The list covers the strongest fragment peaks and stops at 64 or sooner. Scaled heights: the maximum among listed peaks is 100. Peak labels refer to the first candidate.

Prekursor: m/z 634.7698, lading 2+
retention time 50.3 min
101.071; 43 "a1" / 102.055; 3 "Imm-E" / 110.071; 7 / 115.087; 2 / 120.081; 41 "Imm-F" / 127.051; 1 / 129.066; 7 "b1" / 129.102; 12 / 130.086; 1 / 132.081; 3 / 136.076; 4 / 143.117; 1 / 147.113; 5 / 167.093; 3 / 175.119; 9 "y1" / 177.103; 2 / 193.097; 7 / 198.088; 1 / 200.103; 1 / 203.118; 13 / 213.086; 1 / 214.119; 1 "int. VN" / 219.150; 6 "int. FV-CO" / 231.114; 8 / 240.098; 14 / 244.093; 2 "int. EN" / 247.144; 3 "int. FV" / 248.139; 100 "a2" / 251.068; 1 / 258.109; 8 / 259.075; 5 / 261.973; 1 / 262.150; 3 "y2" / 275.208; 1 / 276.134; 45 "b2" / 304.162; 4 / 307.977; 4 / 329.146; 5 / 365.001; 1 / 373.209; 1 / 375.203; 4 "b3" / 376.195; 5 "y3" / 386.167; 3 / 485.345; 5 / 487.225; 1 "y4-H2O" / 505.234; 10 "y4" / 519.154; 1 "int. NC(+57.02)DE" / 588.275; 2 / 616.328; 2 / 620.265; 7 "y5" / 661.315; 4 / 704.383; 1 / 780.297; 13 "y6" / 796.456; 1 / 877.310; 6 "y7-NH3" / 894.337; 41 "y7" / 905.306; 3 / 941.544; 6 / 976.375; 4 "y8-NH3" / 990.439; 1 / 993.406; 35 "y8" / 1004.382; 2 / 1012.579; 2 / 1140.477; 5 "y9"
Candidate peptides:
  (+57.02)-AFVNC(+57.02)DENSR - 0.85
Mods: carbamidomethylation on the N-terminus and carbamidomethylation on C5 | Formula: C50H77N17O20S | Theoretical neutral mass: 1267.5251 Da | Precursor mass error: -0.1 ppm | Explained intensity: 72% | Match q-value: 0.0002 | Taxon: Homo sapiens | Neutral mass: 1267.525 Da | Order not shown by the fragments: none

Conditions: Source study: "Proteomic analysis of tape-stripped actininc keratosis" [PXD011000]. This one is from Homo sapiens. Experimental condition: material: skin stratum corneum (tape strip); clinical group: normal skin. Digestion of the proteins employed trypsin. How were the spectra acquired? On Q Exactive, using HCD.